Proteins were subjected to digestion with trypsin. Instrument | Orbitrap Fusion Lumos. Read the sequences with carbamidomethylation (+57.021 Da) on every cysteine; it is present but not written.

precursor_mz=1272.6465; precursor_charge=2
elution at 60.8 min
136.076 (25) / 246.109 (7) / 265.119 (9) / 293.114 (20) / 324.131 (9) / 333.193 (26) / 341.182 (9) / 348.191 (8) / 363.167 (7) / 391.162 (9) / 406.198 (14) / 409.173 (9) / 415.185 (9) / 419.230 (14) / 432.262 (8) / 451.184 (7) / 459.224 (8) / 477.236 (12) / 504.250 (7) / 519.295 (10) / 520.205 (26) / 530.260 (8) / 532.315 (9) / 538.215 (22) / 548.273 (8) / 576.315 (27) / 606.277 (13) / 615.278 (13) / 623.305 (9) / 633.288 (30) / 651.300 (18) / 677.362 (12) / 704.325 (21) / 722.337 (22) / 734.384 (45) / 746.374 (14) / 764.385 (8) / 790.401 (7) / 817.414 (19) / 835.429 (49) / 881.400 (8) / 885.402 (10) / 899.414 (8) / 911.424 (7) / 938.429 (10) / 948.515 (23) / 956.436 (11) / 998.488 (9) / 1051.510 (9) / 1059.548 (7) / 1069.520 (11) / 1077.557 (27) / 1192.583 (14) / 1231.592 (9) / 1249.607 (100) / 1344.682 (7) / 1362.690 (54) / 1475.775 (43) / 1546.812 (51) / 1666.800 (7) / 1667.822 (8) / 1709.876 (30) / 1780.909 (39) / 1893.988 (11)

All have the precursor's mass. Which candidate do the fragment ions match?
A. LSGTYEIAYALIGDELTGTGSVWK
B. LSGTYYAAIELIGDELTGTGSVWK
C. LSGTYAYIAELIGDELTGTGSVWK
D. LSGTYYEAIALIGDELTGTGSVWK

A (LSGTYEIAYALIGDELTGTGSVWK). Number of matched b and y ions: 21 for A, 15 for B, 15 for C and 18 for D.

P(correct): 0.99
Matched peaks:
* 333.193 = y2
* 432.262 = y3
* 519.295 = y4
* 576.315 = y5
* 677.362 = y6
* 734.384 = y7
* 948.515 = y9
* 1077.557 = y10
* 1192.583 = y11
* 1249.607 = y12
* 1362.690 = y13
* 1475.775 = y14
* 1546.812 = y15
* 1780.909 = y17
* 1893.988 = y18
* 651.300 = b6
* 764.385 = b7
* 835.429 = b8
* 998.488 = b9
* 1069.520 = b10
* 1709.876 = b16
* 1059.548 = y10-H2O
* 1231.592 = y12-H2O
* 1344.682 = y13-H2O
* 341.182 = b4-H2O
* 504.250 = b5-H2O
* 633.288 = b6-H2O
* 746.374 = b7-H2O
* 817.414 = b8-H2O
* 1051.510 = b10-H2O
* 623.305 = a6
* 246.109 = SGT internal
* 265.119 = TY internal
* 293.114 = YE internal
* 348.191 = IAY internal
* 406.198 = YEI internal
* 409.173 = SGTY internal
* 415.185 = IGDE internal
* 419.230 = IAYA internal
* 451.184 = GTYE internal
* 477.236 = YEIA internal
* 136.076 = imm(Y)